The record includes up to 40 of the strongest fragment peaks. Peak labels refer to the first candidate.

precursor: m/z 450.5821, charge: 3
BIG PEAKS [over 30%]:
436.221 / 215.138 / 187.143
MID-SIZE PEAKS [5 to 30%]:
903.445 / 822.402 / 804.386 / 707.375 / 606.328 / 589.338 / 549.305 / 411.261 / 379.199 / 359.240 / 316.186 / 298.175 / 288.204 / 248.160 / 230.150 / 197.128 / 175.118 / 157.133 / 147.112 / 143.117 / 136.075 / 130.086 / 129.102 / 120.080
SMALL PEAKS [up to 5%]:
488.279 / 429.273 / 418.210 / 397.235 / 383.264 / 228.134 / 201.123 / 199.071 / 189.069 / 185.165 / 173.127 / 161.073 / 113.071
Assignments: 147.112 y1 +K; 248.160 y2 +T; 379.199 y3 +M; 436.221 y4 +G; 549.305 y5 +I; 606.328 y6 +G; 707.375 y7 +T; 822.402 y8 +D; 215.138 b2 +TL; 316.186 b3 +T; 429.273 b4 +I; 129.102 y1-H2O; 130.086 y1-NH3; 230.150 y2-H2O; 418.210 y4-H2O; 804.386 y8-H2O; 197.128 b2-H2O; 298.175 b3-H2O; 411.261 b4-H2O; 187.143 a2; 161.073 int(GM-CO); 189.069 int(GM); 228.134 int(GIG)
Proposed sequence: TLTIVDTGIGMTK
Match probability: 0.50
Other contenders: TLTLVDTGIGMTK (confidence 0.50)
Neutral mass: 1348.724 Da

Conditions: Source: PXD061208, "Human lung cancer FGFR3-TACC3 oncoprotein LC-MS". The analysed material came from Homo sapiens. Sample conditions: strain: A549; material: cell lysate immunoprecipitate; genotype: FGFR3 overexpression; extract: anti-FLAG immunoprecipitation. The digest was prepared with trypsin. The fragmentation method was HCD, and the measurements were made on Orbitrap Exploris 480.